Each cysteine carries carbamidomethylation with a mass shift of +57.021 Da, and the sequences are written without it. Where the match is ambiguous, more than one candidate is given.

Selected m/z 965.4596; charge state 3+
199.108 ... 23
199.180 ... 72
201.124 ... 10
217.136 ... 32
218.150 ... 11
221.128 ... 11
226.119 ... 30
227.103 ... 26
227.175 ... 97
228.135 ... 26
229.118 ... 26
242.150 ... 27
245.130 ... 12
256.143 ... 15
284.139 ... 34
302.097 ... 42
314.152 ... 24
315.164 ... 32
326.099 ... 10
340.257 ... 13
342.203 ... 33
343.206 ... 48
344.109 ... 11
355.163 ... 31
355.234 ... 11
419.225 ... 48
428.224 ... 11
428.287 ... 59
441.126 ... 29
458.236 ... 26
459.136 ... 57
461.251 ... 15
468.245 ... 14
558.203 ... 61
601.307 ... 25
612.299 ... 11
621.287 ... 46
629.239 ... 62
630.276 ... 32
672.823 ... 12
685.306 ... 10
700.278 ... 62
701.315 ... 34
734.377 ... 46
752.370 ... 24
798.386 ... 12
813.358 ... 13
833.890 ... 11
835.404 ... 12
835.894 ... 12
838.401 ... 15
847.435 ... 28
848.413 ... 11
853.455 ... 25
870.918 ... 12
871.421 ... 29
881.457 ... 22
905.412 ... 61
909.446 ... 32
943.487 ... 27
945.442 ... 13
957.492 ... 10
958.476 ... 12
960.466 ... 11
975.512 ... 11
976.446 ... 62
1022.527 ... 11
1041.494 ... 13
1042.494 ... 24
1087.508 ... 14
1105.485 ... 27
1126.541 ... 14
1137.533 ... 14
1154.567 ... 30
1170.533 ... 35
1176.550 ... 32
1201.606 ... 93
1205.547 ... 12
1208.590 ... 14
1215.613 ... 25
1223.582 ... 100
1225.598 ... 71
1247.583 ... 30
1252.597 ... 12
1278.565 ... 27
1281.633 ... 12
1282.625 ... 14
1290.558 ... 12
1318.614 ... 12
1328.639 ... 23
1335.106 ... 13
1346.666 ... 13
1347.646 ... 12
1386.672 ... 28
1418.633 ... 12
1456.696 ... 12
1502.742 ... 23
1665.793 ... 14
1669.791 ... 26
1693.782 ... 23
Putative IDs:
1. LLIFDHNWDAPWYPEQILSDSNAK and a sodium ion in place of a proton (+21.982 Da), position not fixed by the fragments [90%]
Protein: Glucosylceramidase (DPMN_085471, A0A9D4BLY6)
Explained peaks: 199.180 [a_2+], 201.124 [y_2-NH3+], 218.150 [y_2+], 227.175 [b_2+], 315.164 [y_3-NH3+], 340.257 [b_3+], 355.234 [int QIL], 419.225 [y_4+], 612.299 [y_11++], 621.287 [y_6+], 685.306 [y_12-NH3++], 734.377 [y_7+], 835.404 [y_14++], 847.435 [y_8+], 853.455 [b_7+], 870.918 [y_15++], 957.492 [y_9-H2O+], 958.476 [y_9-NH3+], 975.512 [y_9+], 1022.527 [b_8-NH3+], 1126.541 [y_10+], 1137.533 [b_18++], 1154.567 [b_9+], 1208.590 [b_10-NH3+], 1223.582 [y_11+], 1225.598 [b_10+], 1386.672 [y_12+], 1669.791 [y_14+]

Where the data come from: This sample is of Dreissena polymorpha origin. Enzyme: trypsin. Measurements were performed with Q Exactive as the instrument.